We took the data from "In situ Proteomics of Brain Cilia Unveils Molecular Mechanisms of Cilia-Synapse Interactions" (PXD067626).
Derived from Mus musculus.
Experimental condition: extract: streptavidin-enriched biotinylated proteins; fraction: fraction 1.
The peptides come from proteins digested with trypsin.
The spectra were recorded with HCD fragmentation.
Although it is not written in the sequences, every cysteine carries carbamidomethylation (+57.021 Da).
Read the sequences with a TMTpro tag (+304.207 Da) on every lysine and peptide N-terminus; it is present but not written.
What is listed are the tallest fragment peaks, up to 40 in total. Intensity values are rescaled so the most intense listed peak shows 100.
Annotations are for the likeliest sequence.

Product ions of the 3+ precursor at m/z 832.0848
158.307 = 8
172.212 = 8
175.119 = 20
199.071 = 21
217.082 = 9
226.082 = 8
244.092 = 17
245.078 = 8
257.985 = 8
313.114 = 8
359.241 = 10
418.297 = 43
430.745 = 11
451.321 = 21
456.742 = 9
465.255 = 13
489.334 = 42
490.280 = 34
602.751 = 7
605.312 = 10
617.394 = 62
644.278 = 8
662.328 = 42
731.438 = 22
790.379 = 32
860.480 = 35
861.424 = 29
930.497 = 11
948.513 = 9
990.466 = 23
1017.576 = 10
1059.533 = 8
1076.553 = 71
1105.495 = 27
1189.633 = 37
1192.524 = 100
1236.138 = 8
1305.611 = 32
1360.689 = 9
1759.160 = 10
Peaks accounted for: 175.119 = y1 +R, 359.241 = y3 +AL, 490.280 = y4 +M, 605.312 = y5 +D, 662.328 = y6 +G, 790.379 = y7 +Q, 861.424 = y8 +A, 990.466 = y9 +E, 1105.495 = y10 +D, 1192.524 = y11 +S, 1305.611 = y12 +I, 418.297 = b1 +I, 489.334 = b2 +A, 617.394 = b3 +Q, 731.438 = b4 +N, 860.480 = b5 +E, 1076.553 = b7 +SE, 1189.633 = b8 +L, 1059.533 = b7-NH3, 199.071 = internal ES-H2O, 217.082 = internal ES, 226.082 = internal NE-H2O, 244.092 = internal NE, 245.078 = internal DE
Interpretation: IAQNESELISDEAQGDMALR
Estimated confidence: 99%
Lower-ranked matches: none close
Mods: only the fixed ones; Calculated monoisotopic mass: 2493.2342 Da; Matched intensity: 82%; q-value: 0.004; From protein: Unconventional myosin-VI (Myo6, Q64331); Protein's organism: Mus musculus; Precursor neutral mass: 2493.233 Da; Residues whose order the peaks leave open: S6-E7, A18-L19